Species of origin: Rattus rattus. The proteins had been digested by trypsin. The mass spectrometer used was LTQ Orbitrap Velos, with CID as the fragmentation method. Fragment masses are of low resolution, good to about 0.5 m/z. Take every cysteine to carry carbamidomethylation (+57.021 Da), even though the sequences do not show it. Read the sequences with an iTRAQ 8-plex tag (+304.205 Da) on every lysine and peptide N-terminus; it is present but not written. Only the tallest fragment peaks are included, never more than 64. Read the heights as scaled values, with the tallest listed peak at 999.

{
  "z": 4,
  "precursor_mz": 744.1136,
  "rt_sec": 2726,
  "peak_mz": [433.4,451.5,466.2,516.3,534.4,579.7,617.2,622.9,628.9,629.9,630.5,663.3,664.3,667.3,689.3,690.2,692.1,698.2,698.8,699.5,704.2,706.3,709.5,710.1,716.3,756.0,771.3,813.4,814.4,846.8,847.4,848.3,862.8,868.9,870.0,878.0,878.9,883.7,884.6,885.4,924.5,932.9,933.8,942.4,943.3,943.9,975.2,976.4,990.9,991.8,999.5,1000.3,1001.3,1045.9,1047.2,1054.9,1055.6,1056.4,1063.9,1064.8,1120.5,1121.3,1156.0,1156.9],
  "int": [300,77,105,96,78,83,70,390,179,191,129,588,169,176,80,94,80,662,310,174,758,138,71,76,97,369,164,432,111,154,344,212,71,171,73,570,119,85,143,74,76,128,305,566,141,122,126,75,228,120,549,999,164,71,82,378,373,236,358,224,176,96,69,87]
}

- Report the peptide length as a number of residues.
  Its length is 22 residues.

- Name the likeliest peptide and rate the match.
  #1 QTEALQDEEDDHSQVEELERLR (0.99)

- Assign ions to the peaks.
  y(10)++ at 629.9, y(11)++ at 698.2, y(12)++ at 756.0, y(13)++ at 813.4, y(14)++ at 878.0, y(15)++ at 942.4, y(15)+++ at 628.9, y(16)++ at 1000.3, y(16)+++ at 667.3, y(17)++ at 1063.9, y(18)++ at 1120.5, y(19)++ at 1156.0, y(19)+++ at 771.3, b(2) at 534.4, b(3) at 663.3, b(5) at 847.4, b(2)-H2O at 516.3, b(4)-H2O at 716.3, a(4) at 706.3, b(3) 13C at 664.3, b(5) 13C at 848.3

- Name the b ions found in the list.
  b2, b3 and b5.

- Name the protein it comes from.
  Pyridoxal-dependent decarboxylase domain-containing protein 1 (Pdxdc1, A0A1W2Q6L1, Rattus norvegicus), residues 799 to 820.

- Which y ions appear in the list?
  y10, y11, y12, y13, y14, y15, y16, y17, y18 and y19.